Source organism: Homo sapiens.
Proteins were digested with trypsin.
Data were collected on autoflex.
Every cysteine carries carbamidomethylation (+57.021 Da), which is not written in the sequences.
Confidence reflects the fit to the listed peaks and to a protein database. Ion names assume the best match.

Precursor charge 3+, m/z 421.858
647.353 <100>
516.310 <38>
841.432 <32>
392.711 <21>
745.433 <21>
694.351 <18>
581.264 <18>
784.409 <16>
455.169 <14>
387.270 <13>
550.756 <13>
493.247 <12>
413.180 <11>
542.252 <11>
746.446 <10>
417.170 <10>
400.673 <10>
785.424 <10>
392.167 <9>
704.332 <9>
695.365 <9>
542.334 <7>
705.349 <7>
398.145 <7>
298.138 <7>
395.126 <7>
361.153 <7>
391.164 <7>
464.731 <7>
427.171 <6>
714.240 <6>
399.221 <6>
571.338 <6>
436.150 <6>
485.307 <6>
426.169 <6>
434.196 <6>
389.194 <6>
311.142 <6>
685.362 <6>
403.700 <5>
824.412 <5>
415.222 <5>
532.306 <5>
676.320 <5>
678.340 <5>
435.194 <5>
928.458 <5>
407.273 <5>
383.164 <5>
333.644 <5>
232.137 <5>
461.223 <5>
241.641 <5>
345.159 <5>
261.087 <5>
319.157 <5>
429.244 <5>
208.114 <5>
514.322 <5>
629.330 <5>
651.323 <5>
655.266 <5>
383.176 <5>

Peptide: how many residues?
It has 11 residues.

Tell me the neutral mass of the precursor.
1262.552 Da; that is (m/z − 1.00728) times 3.

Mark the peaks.
261.087 (b2-18) | 387.270 (y3) | 392.711 (y6^2) | 398.145 (internal-HME) | 455.169 (internal-GHME) | 464.731 (y8^2) | 493.247 (y9^2) | 516.310 (y4) | 542.252 (y10-17^2) | 550.756 (y10^2) | 647.353 (y5) | 784.409 (y6) | 824.412 (y7-17) | 841.432 (y7) | 928.458 (y8)

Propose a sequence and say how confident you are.
YDGSGHMEVLR
Estimated probability: 99%

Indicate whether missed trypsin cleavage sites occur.
None.

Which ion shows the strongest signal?
At m/z 647.353 the ion is y5, which denotes the last 5 residues (MEVLR), charge 1+.

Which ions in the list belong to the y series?
y3, y4, y5, y6, y7, y8, y9 and y10.

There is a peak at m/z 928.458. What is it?
The ion y8 gives the peak at m/z 928.458; it corresponds to the last 8 residues (SGHMEVLR), charge 1+.